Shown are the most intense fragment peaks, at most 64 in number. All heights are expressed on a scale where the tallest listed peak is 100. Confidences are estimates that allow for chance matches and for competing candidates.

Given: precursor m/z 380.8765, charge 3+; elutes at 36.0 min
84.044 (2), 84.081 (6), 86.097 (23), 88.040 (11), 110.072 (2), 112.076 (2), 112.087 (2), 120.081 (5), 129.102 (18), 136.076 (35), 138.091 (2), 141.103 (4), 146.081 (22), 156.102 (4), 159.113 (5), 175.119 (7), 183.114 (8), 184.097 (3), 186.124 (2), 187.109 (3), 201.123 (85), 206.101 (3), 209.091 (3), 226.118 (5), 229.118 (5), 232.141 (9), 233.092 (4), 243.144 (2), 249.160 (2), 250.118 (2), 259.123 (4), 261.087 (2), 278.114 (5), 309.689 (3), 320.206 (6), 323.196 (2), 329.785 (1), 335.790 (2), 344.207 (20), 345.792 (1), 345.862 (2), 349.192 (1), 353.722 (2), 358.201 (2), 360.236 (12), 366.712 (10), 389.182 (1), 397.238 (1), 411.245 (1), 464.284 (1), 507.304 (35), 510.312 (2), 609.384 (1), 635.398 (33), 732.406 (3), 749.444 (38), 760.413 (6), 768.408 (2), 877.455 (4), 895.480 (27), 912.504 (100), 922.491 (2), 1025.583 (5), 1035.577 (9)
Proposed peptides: {"DLYNKFKGR": "99%"}
Modified residues: none
Chemical formula: C52H81N15O14
Mass error: -0.9 ppm
Intensity explained: 73%
Bond coverage: 8 of 8
From protein: Interferon lambda receptor 1 (IFNLR1, Q8IU57)
Organism: Homo sapiens
Neutral mass: 1139.608 Da
Peak annotations:
175.12 y1
232.14 y2
360.24 y3
507.30 y4
635.40 y5
749.44 y6
912.50 y7
1025.58 y8
229.12 b2
309.69 y5-NH3++
366.71 y6-NH3++
895.48 y7-NH3
88.04 a1
201.12 a2
186.12 internal-KG
243.14 internal-NK
250.12 internal-YN-CO
278.11 internal-YN
84.08 immonium K-NH3
86.10 immonium L/I
112.09 immonium R-NH3
120.08 immonium F
136.08 immonium Y

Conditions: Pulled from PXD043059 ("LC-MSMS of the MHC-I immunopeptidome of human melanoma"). Sampled organism(s): Homo sapiens. Sample details: extract: MHC class I immunoprecipitated peptides. Measurement was carried out with no protease digestion. For these measurements the instrument was orbitrap.